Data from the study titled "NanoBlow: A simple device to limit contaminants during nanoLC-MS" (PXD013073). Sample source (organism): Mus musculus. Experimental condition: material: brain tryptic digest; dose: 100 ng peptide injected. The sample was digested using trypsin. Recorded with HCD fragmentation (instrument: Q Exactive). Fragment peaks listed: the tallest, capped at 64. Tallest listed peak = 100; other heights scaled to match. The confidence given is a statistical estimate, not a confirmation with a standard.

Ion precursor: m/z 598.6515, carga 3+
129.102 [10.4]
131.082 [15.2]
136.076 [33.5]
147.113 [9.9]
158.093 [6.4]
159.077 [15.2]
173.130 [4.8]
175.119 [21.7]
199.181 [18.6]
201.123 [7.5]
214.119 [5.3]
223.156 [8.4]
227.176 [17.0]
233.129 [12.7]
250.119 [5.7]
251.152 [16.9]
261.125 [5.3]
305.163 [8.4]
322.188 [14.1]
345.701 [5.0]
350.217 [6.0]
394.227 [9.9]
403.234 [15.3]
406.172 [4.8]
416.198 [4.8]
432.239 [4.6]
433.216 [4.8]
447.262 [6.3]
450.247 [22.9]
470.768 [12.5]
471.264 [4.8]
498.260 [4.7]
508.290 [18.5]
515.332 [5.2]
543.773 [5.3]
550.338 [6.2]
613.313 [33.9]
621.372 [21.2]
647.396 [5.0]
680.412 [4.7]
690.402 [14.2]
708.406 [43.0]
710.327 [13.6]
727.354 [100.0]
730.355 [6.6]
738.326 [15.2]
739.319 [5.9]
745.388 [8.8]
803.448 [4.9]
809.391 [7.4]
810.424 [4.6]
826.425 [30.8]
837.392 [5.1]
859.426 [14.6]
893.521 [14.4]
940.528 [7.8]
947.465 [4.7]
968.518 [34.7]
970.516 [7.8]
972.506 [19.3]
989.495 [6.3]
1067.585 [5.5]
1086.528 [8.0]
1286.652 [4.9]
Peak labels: 175.12 y(1), 322.19 y(2), 450.25 y(3), 613.31 y(4), 727.35 y(5), 826.43 y(6), 989.50 y(7), 543.77 y(8) 2+, 1286.65 y(10), 159.08 b(2), 508.29 b(5), 621.37 b(6), 708.41 b(7), 403.23 b(8) 2+, 968.52 b(9), 1067.59 b(10), 810.42 b(14) 2+, 158.09 y(1)-NH3, 305.16 y(2)-NH3, 432.24 y(3)-H2O, 433.22 y(3)-NH3, 710.33 y(5)-NH3, 809.39 y(6)-NH3, 690.40 b(7)-H2O, 345.70 b(7)-H2O 2+, 394.23 b(8)-H2O 2+, 131.08 a(2), 680.41 a(7), 940.53 a(9), 173.13 internal LS-CO, 201.12 internal LS, 214.12 internal VN, 223.16 internal LH-CO, 233.13 internal PY-CO, 251.15 internal LH, 261.13 internal PY, 350.22 internal VLH, 406.17 internal NYQ, 136.08 imm(Y)
Candidate sequences:
1. SAVLHLSPYVNYQFR, probability 0.99
Elemental formula: C84H124N22O22; Bonds covered: 11 of 14; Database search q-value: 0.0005; Source protein: Neurofascin (Nfasc, Q810U3); Peptide ends: one end was not made by the enzyme